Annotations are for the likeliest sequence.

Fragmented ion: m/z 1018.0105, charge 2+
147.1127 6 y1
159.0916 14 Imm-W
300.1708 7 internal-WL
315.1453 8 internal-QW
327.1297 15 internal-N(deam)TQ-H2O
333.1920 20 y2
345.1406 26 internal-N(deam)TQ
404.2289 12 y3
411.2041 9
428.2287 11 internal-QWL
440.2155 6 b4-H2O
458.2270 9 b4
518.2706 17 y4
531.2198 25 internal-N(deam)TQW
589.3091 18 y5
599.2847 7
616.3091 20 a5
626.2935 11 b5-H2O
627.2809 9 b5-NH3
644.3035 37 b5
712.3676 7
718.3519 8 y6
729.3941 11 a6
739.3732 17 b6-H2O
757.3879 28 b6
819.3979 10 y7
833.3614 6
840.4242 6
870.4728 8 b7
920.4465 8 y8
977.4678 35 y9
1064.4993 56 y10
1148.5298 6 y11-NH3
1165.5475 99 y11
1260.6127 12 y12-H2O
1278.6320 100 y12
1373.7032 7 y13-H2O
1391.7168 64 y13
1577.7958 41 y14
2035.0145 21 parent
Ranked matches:
#1 IN(deam)TQWLLTSGTTEANAWK - probable
PTMs: deamidation on N2 | Chemical formula: C91H139N23O30 | Cleavages seen: 14 of 17 | Protein match: Streptavidin (P22629) | Residues: 128-145 | Residues whose order the peaks leave open: I1-Q4

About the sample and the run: The sample analysed here came from Caenorhabditis elegans. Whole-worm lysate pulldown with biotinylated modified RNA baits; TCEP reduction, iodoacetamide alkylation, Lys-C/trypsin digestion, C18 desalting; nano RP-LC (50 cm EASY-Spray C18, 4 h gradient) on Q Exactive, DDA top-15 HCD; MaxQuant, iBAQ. Recorded for this sample: material: whole worm lysate, RNA bait pulldown; time: gravid adult; medium: NGM plates with E. coli HB101. Proteolysis was carried out with trypsin. The peptides were measured on Q Exactive. Fragment peaks have been charge-reduced to 1+ wherever their charge could be determined.